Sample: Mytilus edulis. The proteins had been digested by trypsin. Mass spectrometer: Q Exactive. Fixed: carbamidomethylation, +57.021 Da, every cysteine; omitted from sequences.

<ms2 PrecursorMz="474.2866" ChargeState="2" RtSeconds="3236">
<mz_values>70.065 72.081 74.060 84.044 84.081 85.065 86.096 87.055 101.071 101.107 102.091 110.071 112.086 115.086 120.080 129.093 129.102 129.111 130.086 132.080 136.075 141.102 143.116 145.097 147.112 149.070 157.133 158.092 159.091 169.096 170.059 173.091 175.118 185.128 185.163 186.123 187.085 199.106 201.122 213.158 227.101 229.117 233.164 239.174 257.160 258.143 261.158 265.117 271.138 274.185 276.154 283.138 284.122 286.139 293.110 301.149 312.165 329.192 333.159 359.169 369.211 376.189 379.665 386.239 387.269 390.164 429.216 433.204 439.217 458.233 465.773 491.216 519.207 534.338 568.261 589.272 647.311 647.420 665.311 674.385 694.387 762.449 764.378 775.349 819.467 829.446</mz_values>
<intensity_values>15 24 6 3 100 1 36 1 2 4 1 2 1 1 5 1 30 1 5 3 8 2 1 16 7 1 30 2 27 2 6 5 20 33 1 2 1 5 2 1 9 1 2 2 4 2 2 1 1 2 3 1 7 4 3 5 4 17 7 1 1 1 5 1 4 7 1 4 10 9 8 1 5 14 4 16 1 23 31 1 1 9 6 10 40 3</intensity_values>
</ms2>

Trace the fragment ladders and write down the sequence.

For precursor m/z 474.2866 and charge 2+: neutral mass 946.559 Da.

In the y series, reading runs from the C-terminus and begins at water plus a proton (19.018):
y1 175.118: +156.100 = R
y2 274.185: +99.067 = V
y3 387.269: +113.084 = L/I
y4 534.338: +147.069 = F
y5 647.420: +113.082 = L/I
y6 762.449: +115.029 = D
y7 819.467: +57.018 = G
What remains between the final y ion and the whole peptide (MH+)? 128.10 = K

With a proton (1.007) as the starting point, the b ladder from the N-terminus reads:
b2 186.123: +185.116 = a gap that fits G + K (order open)
b3 301.149: +115.026 = D
b? 674.385: +373.236 = a gap, not read here
Step from the final b ion to the whole peptide (MH+ - H2O): 255.17 = a gap that fits R + V (order open)

Peptide: KGDIFIVR | calculated mass: 946.560 Da. Note that the steps do not separate L from I.

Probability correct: 99%
Peak identities: 175.12 y1; 274.19 y2; 387.27 y3; 534.34 y4; 647.42 y5; 762.45 y6; 819.47 y7; 186.12 b2; 301.15 b3; 674.39 b6; 158.09 y1-NH3; 257.16 y2-NH3; 169.10 b2-NH3; 283.14 b3-H2O; 284.12 b3-NH3; 199.11 b4-NH3++; 101.11 a1; 465.77 parent-NH3++; 286.14 internal-GDI; 433.20 internal-GDIF; 72.08 V immonium; 84.08 K-NH3 immonium; 86.10 L/I immonium; 112.09 R-NH3 immonium; 120.08 F immonium; 129.11 R immonium
Probably mixed in: ALVPEYEK (2+, m/z 474.76): 147.11 y1; 185.13 b2; 276.15 y2; 439.22 y3; 568.26 y4; 665.31 y5; 764.38 y6